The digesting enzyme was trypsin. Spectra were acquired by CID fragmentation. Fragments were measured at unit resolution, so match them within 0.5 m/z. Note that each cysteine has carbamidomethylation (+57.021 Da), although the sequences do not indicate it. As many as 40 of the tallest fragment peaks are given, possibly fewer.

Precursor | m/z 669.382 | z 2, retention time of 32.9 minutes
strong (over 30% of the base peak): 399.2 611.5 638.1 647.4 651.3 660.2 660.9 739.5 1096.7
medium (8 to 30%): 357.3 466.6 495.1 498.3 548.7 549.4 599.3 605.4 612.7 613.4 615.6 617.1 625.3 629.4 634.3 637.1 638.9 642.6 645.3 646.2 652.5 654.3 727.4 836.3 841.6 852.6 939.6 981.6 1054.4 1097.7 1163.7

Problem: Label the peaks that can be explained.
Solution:
357.3  b3
399.2  y3
498.3  y4
548.7  y9^2
599.3  b5
611.5  y5
660.2  parent-H2O^2
727.4  b6
739.5  y6
852.6  y7
939.6  b8
981.6  y8
1096.7  y9
1097.7  y9 M+1
1163.7  b10

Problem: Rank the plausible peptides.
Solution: LKDELQIVSHR (firm, 99%)

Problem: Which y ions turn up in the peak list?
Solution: y3, y4, y5, y6, y7, y8 and y9.

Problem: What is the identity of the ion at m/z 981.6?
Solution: The signal at m/z 981.6 corresponds to y8, namely the last 8 residues (ELQIVSHR), charge 1+.

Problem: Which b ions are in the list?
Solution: b3, b5, b6, b8 and b10.

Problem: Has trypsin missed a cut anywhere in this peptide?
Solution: 1 left uncut: after K2.